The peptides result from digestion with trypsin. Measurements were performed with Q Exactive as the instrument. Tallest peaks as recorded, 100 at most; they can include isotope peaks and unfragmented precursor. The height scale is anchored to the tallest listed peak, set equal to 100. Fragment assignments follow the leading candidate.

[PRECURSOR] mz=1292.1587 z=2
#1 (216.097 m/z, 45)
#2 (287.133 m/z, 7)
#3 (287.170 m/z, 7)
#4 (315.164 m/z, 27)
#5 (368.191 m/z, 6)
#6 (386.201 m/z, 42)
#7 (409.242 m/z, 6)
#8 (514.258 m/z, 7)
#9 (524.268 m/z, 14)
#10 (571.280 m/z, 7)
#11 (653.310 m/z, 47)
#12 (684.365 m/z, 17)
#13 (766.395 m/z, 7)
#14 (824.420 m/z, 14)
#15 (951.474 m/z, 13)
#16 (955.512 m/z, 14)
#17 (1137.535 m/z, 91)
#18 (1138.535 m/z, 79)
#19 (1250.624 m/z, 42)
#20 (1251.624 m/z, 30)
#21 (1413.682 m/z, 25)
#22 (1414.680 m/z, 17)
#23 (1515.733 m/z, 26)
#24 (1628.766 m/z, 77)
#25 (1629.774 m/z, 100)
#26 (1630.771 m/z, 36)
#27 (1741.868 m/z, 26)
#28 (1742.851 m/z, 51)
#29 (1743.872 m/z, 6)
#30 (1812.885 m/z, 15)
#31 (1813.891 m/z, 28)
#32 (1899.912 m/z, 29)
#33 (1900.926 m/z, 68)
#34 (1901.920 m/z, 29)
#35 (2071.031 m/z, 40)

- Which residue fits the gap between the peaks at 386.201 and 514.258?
  Here the gap is 128.057, a match for glutamine (Q) with its residue mass of 128.059.

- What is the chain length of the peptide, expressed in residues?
  25 residues in total.

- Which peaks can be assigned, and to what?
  {"409.24": "y3 +YVK", "524.27": "y4 +D", "653.31": "y5 +E", "766.40": "y6 +I", "951.47": "y8 +NA", "1137.54": "y10 +GE", "1250.62": "y11 +I", "1413.68": "y12 +Y", "1628.77": "y14 +NT", "1741.87": "y15 +I", "1812.89": "y16 +A", "1899.91": "y17 +S", "216.10": "b3 +SGA", "315.16": "b4 +V", "386.20": "b5 +A", "514.26": "b6 +Q", "571.28": "b7 +G", "684.37": "b8 +L", "955.51": "b11 +SAI", "368.19": "b5-18", "824.42": "b10-18", "287.17": "a4", "1138.54": "y10 isotope", "1251.62": "y11 isotope", "1414.68": "y12 isotope", "1629.77": "y14 isotope", "1630.77": "y14 2nd isotope", "1813.89": "y16 isotope"}

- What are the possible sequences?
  {"SGAVAQGLSAINTYIGENAIEDYVK": "90%"}

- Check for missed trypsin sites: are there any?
  Zero.